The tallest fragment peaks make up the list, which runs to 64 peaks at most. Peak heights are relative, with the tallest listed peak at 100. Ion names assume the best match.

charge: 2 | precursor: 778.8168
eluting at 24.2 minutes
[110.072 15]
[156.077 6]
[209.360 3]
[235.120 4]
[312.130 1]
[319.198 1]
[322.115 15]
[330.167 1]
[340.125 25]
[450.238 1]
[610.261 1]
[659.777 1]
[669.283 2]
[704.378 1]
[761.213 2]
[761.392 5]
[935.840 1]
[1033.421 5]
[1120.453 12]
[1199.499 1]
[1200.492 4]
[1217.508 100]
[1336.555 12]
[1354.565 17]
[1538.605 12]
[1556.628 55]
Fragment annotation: imm. H (110.072), int. HP (235.120), a3+ (312.130), b3-H2O+ (322.115), b3+ (340.125), y5+ (669.283), y9+ (1033.421), y10+ (1120.453), y11-H2O+ (1199.499), y11+ (1217.508), y12-H2O+ (1336.555), y12+ (1354.565), precursor+ (1556.628)
Interpretation: SDHPSGGSYRDSYE (confidence 90%)
Calculated mass: 1555.6175 Da | Precursor error: +1.0 ppm | Share of listed intensity explained: 87% | Bond coverage: 5 of 13 | Neutral mass: 1555.619 Da

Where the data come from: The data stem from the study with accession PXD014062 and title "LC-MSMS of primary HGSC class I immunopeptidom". Taxonomy: Homo sapiens. Sample conditions: material: ovarian tumor tissue; clinical group: high-grade serous ovarian carcinoma; extract: MHC class I immunoprecipitated peptides (W6/32). No protease was used to prepare these peptides. Acquired on Q Exactive HF.